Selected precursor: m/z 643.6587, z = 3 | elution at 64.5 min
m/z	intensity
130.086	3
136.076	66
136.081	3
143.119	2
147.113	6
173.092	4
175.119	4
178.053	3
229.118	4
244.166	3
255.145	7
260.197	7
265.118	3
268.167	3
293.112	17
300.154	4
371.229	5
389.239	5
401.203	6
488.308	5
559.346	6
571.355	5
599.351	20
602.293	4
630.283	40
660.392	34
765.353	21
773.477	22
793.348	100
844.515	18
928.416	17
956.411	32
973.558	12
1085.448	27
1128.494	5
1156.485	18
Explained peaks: 147.113 is y(1) +K | 260.197 is y(2) +L | 389.239 is y(3) +E | 488.308 is y(4) +V | 559.346 is y(5) +A | 660.392 is y(6) +T | 773.477 is y(7) +I | 844.515 is y(8) +A | 973.558 is y(9) +E | 630.283 is b(5) | 793.348 is b(6) +Y | 956.411 is b(7) +Y | 1085.448 is b(8) +E | 1156.485 is b(9) +A | 130.086 is y(1)-NH3 | 371.229 is y(3)-H2O | 602.293 is a(5) | 765.353 is a(6) | 928.416 is a(7) | 1128.494 is a(9) | 173.092 is internal TA | 229.118 is internal VE | 265.118 is internal YE-CO | 293.112 is internal YE | 300.154 is internal AVE | 401.203 is internal TAVE | 136.076 is Imm-Y
Interpretation: [+57.0215]-RTEEGYYEAITAVELK [60%]
Measured neutral mass: 1927.954 Da

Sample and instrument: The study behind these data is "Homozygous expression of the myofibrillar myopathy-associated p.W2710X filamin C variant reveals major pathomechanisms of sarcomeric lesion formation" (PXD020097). organism=Mus musculus. Experimental condition: material: soleus muscle fiber sarcoplasm, laser-microdissected; extract: tryptic digest. The enzyme used for digestion was trypsin. Spectra from Q Exactive.